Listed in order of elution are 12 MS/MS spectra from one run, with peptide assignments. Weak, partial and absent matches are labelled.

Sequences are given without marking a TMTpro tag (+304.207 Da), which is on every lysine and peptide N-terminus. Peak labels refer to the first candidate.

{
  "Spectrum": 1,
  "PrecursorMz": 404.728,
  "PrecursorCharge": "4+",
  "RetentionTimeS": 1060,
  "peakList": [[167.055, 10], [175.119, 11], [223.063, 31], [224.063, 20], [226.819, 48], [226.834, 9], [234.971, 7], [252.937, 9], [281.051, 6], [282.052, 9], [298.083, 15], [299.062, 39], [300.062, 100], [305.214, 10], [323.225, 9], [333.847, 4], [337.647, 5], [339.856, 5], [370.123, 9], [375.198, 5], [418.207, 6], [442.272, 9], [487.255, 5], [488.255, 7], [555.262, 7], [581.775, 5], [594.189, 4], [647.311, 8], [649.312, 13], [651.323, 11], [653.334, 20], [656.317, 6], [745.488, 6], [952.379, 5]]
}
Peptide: none found
Observed mass: 1614.883 Da

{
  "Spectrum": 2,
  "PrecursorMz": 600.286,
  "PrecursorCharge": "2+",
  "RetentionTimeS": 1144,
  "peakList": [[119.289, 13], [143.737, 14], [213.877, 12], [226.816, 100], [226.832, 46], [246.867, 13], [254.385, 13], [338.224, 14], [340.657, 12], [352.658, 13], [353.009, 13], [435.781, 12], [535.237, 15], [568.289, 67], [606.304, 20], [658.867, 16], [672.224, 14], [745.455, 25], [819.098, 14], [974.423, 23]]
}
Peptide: no reliable match
Observed mass: 1198.557 Da

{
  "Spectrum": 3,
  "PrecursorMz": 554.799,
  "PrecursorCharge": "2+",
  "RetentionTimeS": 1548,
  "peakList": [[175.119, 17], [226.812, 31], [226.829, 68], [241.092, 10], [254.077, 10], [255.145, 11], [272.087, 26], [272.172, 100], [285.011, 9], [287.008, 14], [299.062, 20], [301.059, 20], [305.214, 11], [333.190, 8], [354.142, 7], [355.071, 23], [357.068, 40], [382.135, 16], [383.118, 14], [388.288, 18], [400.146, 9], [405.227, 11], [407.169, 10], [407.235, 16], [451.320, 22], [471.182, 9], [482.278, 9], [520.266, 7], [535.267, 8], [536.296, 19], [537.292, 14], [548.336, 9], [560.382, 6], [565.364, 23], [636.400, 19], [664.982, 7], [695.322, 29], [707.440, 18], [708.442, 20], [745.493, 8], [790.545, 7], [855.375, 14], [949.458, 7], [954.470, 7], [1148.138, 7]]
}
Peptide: not identified
Observed mass: 1107.583 Da

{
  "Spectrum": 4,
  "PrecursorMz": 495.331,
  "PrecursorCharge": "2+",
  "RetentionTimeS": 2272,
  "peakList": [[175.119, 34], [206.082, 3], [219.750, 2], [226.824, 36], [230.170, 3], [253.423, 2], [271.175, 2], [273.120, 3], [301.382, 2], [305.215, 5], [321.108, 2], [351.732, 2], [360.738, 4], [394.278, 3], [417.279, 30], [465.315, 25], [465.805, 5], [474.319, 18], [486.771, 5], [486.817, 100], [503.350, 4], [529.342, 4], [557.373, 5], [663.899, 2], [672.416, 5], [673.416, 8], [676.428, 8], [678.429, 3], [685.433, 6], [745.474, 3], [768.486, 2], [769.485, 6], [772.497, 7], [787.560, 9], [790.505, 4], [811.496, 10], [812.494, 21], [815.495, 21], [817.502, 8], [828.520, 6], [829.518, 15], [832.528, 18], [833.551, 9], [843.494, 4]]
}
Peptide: unassigned
Observed mass: 988.647 Da

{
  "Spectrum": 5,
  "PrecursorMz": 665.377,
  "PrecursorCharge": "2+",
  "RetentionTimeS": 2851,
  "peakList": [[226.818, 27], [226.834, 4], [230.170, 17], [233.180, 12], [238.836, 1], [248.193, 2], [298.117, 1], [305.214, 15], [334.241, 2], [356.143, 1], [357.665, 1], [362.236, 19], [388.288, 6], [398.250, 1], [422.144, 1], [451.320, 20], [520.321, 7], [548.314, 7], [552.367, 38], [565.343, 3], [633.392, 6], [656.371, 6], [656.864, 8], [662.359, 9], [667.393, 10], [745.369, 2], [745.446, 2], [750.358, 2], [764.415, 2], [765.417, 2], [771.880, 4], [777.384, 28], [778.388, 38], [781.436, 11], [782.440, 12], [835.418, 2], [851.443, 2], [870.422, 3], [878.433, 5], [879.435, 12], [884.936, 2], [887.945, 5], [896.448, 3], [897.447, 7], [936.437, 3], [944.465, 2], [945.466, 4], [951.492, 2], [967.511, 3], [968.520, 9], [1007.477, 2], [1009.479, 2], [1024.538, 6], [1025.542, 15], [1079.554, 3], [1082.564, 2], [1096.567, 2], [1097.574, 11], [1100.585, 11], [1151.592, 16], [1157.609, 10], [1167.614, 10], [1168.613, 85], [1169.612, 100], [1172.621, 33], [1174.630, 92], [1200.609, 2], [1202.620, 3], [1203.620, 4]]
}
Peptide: no peptide assigned
Observed mass: 1328.739 Da

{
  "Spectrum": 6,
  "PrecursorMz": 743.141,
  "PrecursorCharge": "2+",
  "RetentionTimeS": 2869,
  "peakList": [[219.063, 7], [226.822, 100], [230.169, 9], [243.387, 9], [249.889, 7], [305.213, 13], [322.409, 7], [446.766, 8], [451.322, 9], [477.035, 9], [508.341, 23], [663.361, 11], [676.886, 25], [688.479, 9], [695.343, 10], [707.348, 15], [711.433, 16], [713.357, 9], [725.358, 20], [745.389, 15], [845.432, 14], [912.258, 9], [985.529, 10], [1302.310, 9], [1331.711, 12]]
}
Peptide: none found
Observed mass: 1484.267 Da

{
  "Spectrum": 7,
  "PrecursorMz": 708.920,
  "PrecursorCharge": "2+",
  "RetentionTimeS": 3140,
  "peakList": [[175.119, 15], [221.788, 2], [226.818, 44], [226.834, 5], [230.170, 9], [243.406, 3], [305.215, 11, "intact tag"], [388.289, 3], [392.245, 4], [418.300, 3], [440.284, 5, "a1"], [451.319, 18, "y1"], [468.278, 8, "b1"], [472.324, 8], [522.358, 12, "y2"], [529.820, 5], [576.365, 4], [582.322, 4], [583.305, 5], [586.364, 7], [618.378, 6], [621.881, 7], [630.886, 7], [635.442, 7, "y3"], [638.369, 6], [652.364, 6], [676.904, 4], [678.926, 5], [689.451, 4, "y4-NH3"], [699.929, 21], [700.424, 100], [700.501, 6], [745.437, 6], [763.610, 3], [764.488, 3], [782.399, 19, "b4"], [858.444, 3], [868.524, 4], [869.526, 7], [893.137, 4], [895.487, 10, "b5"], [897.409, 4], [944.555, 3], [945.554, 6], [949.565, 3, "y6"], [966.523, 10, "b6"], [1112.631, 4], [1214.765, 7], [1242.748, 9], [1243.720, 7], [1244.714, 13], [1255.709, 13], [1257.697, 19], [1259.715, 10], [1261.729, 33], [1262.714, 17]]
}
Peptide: YENALAK
Estimated probability: 30%
Next best: NYEAIAK - 10%; anything else - 60%
Observed mass: 1415.825 Da

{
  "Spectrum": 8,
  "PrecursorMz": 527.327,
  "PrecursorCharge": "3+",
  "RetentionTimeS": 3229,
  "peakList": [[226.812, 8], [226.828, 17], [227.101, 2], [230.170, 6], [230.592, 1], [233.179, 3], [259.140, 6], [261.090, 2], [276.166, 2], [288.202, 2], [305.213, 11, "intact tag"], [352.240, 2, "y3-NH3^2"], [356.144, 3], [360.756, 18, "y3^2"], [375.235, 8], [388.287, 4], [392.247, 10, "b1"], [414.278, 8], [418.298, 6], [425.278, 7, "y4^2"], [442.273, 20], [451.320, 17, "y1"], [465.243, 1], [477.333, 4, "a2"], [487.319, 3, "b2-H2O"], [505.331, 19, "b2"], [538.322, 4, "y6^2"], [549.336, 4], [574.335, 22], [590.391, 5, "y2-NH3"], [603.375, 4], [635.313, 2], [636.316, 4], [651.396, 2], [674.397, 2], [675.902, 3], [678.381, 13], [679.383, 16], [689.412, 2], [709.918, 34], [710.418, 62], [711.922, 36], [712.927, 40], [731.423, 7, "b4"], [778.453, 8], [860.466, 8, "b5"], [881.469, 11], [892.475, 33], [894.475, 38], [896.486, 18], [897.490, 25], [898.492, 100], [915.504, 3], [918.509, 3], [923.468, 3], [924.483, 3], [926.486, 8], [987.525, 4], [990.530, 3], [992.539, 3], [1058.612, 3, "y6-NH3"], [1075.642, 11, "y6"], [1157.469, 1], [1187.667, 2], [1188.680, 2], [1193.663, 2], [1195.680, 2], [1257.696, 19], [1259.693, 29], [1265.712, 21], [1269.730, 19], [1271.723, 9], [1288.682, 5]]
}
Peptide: SIPEELRK
Estimated probability: 60%
Next best: SIPEEIRK - 10%; anything else - 30%
Observed mass: 1578.959 Da

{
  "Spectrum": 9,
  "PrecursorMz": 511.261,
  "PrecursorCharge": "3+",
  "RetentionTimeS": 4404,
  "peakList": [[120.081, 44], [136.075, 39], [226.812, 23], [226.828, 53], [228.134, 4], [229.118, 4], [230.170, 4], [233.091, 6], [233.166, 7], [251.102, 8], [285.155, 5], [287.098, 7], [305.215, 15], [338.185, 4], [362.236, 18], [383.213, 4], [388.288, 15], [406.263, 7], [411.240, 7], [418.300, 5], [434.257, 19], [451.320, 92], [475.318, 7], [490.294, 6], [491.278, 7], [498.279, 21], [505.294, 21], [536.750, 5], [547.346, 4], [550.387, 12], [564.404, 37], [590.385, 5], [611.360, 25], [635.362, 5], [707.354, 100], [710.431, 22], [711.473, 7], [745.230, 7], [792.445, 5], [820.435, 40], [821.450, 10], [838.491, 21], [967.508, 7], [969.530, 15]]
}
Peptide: unidentified
Observed mass: 1530.761 Da

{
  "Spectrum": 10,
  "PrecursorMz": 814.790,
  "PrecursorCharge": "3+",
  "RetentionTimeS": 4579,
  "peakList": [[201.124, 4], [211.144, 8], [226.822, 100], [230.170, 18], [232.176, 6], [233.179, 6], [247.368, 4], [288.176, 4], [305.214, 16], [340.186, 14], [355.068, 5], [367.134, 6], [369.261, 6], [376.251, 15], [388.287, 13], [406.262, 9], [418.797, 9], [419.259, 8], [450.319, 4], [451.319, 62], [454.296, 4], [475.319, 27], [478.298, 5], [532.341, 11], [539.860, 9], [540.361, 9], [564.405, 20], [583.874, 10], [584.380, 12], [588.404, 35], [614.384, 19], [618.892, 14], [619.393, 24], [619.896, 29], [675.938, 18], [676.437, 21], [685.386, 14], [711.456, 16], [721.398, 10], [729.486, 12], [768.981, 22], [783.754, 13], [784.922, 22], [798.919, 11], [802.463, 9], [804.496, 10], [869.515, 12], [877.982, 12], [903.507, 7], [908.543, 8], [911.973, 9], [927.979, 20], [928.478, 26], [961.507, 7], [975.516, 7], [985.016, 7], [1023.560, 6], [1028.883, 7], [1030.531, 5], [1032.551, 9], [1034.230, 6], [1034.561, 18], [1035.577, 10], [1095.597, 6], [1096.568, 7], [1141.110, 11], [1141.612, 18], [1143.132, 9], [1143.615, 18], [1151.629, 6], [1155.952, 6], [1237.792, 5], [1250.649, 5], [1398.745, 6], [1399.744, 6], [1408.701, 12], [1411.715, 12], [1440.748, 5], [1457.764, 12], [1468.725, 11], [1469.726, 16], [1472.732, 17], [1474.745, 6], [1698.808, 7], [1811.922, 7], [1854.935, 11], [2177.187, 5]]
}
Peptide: no peptide assigned
Observed mass: 2441.348 Da

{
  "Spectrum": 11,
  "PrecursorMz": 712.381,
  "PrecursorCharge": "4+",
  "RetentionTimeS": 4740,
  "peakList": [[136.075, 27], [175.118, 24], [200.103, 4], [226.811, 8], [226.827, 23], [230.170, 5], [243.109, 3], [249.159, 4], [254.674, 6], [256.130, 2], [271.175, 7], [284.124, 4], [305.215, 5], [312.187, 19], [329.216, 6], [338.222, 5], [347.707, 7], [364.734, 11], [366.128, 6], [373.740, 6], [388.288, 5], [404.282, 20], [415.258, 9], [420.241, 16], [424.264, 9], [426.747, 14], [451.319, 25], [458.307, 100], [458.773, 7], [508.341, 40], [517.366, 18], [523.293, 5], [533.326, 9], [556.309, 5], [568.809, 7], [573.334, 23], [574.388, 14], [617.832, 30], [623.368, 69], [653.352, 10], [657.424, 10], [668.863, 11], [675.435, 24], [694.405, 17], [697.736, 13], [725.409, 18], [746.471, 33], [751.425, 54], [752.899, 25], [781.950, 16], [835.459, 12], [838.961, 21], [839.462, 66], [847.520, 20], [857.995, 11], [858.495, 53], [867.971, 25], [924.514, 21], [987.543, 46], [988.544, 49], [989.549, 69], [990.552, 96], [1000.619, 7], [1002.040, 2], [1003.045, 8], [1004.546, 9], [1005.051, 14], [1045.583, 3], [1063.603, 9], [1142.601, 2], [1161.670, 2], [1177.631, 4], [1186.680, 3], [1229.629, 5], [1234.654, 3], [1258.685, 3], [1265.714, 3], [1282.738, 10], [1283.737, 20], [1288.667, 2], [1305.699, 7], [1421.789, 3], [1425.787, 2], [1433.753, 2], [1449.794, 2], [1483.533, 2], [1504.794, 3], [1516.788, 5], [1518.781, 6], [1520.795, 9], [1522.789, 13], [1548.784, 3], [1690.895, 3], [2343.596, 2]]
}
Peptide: no confident match
Observed mass: 2845.495 Da

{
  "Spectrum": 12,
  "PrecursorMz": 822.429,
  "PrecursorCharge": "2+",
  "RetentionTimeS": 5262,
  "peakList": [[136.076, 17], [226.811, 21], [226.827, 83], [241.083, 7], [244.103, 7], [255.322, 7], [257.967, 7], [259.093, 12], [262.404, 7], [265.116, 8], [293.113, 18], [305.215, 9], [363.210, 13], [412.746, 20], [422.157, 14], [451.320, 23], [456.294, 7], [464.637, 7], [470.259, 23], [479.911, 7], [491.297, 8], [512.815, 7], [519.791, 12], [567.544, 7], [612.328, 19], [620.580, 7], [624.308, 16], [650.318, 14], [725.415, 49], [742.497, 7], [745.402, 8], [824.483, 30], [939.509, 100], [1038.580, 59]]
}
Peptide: no confident match
Observed mass: 1642.843 Da

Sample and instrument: Species: Bdellovibrio bacteriovorus HD100. Experimental condition: strain: HD100 and K-12 MG1655; material: cell pellet; genotype: wild type; medium: Ca/HEPES buffer. Proteins were cut into peptides with trypsin. For these measurements the instrument was Orbitrap Fusion Lumos.